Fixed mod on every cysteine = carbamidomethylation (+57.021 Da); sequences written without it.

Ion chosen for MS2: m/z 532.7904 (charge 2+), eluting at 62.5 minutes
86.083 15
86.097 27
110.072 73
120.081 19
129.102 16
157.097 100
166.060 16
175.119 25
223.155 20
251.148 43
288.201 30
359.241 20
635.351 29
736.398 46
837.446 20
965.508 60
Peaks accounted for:
359.241 y3 +LRA
635.351 y5 +FE
736.398 y6 +T
837.446 y7 +T
965.508 y9 +GA
157.097 b2 +VG
129.102 a2
86.097 imm(L/I)
120.081 imm(F)
Likeliest peptide: VGATTFELRA, confident, 99%
Modified residues: none; Formula: C47H77N13O15; Theoretical neutral mass: 1063.5662 Da; Precursor mass error: +0.0 ppm; Share of listed intensity explained: 60%; Bond coverage: 6 of 9; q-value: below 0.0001; Observed mass: 1063.566 Da; Order not fixed by the main ion series: F6-E7, L8-A10

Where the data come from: Source organism: Microbacterium sp. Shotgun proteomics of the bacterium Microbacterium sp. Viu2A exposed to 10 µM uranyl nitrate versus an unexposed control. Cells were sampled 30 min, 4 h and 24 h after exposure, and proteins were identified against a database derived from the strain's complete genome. Sample conditions: strain: Viu2A. Digestion was done with trypsin. Instrument: Q Exactive HF.